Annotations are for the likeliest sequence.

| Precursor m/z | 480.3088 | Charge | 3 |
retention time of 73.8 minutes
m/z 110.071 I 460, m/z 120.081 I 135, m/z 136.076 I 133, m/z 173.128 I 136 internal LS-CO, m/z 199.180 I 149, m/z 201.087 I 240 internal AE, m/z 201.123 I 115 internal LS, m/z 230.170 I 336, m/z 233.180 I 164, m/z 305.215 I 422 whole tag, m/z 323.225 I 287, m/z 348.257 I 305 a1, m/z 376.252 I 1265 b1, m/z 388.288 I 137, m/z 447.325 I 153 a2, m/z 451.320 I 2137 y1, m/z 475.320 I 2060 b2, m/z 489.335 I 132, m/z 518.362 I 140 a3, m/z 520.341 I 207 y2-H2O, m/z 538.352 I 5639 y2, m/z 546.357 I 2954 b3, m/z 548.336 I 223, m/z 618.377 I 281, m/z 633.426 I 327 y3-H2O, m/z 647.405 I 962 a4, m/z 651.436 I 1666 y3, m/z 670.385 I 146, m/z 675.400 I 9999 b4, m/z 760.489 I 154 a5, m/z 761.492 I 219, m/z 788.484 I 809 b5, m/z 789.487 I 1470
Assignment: [TMTpro]-AVAEILSK[TMTpro] (secure)
Molecular formula: C53[13C]14H117N11[15N]4O18 | Calculated monoisotopic mass: 1437.9052 Da | Matched intensity: 87% | Bond coverage: 7 of 7 | Source protein: Endophilin-A3 (Sh3gl3, O35180) | Organism: Rattus norvegicus | Neutral mass: 1437.905 Da | Residues whose order the peaks leave open: none

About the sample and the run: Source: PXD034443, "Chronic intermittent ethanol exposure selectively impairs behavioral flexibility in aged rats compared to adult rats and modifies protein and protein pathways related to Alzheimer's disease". Species sampled: Rattus norvegicus. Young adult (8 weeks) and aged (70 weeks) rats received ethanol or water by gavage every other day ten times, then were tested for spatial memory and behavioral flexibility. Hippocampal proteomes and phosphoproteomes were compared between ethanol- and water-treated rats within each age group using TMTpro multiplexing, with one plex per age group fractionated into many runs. Sample conditions: material: hippocampus; time: young adult (8 weeks old at start); tmt mix: ethanol gavage and water gavage rats; fraction: 11. Protease for the digest: trypsin. Data acquired on Q Exactive HF.